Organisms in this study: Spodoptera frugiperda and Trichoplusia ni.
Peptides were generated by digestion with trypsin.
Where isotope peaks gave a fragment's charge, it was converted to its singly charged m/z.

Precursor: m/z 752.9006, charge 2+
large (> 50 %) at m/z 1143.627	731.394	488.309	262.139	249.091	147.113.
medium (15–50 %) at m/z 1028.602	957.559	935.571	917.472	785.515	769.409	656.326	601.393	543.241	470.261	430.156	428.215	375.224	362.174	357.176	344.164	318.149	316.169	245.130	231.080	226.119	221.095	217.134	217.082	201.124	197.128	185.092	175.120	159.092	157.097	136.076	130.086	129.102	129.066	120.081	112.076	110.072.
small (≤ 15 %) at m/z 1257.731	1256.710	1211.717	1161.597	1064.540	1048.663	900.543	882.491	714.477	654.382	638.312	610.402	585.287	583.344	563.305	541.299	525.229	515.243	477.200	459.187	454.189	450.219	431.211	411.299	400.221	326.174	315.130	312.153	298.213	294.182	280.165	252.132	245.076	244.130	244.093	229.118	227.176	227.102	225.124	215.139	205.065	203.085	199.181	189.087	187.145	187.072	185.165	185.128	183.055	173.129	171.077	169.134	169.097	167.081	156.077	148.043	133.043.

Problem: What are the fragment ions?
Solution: 147.113 (y1 +K), 262.139 (y2 +D), 375.224 (y3 +I), 488.309 (y4 +L), 601.393 (y5 +I), 714.477 (y6 +I), 785.515 (y7 +A), 900.543 (y8 +D), 957.559 (y9 +G), 1028.602 (y10 +A), 1143.627 (y11 +D), 1256.710 (y12 +I), 249.091 (b2 +M[+15.9949]T), 362.174 (b3 +I), 477.200 (b4 +D), 129.102 (y1-H2O), 130.086 (y1-NH3), 244.130 (y2-H2O), 185.092 (b2-CH4SO), 231.080 (b2-H2O), 344.164 (b3-H2O), 459.187 (b4-H2O), 221.095 (a2), 244.093 (int. DAG), 298.213 (int. AII), 315.130 (int. AGDA), 357.176 (int. IDAG), 411.299 (int. AIIL)

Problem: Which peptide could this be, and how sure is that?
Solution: M[+15.9949]TIDAGDAIILIDK
Estimated confidence: almost certain
Also possible: n/a

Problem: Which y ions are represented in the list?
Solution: y1, y2, y3, y4, y5, y6, y7, y8, y9, y10, y11 and y12.

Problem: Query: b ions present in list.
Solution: b2, b3 and b4.